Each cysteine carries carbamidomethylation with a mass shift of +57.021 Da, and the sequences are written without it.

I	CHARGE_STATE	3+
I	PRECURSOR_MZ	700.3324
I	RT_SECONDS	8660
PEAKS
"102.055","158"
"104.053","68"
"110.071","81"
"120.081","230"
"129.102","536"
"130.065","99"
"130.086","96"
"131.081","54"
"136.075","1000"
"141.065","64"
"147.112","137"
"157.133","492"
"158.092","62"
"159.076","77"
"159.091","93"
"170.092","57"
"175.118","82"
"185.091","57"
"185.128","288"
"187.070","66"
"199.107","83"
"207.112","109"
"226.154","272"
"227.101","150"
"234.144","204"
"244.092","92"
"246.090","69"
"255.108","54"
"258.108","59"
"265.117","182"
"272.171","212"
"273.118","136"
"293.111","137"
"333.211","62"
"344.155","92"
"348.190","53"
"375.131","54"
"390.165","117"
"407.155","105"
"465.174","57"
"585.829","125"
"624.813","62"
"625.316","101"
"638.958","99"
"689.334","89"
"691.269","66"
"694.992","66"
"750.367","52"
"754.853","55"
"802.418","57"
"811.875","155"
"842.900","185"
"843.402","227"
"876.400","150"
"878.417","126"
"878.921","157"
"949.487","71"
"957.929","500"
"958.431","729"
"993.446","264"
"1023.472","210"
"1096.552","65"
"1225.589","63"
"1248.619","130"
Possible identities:
1) LAYENMEPKPEYWDVSK (99%)
Formula: C96H139N21O30S
Explained intensity: 71%
Bond coverage: 11 of 16
Measured neutral mass: 2097.975 Da
Stretches of unproven order: P8-K9, P10-D14
What each peak is: 102.055 is E immonium, 104.053 is M immonium, 129.102 is y1-H2O, 130.086 is y1-NH3, 136.075 is Y immonium, 147.112 is y1, 157.133 is a2, 159.091 is W immonium, 185.128 is b2, 199.107 is int EP-CO, 226.154 is int PK, 227.101 is int EP, 234.144 is y2, 244.092 is int EN, 246.090 is int NM, 265.117 is int YE-CO, 293.111 is int YE, 333.211 is y3, 348.190 is b3, 375.131 is int ENM, 390.165 is int PEY, 407.155 is int YEN, 465.174 is int YWD, 624.813 is y10^2, 638.958 is y15^3, 689.334 is y11^2, 691.269 is int PEYWD, 754.853 is y12^2, 811.875 is y13^2, 876.400 is y14^2, 957.929 is y15^2, 958.431 is y15^2 isotope, 993.446 is y16^2, 1023.472 is y8, 1248.619 is y10
Probable second peptide in the scan: ASNAAGEATTEFFIECKPR, charge 3, m/z 700.33; its peaks: 159.076 is b2, 175.118 is y1, 272.171 is y2, 273.118 is b3, 344.155 is b4, 802.418 is y6, 949.487 is y7, 1096.552 is y8, 1225.589 is y9

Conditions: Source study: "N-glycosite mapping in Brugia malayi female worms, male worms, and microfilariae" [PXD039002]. The sample is from Brugia malayi. Experimental condition: material: whole worms; time: adult male; treatment: PNGase F deglycosylation in 18O water; extract: total tryptic peptides (no enrichment). Peptides were generated by digestion with trypsin. The experiment used Q Exactive as its mass spectrometer.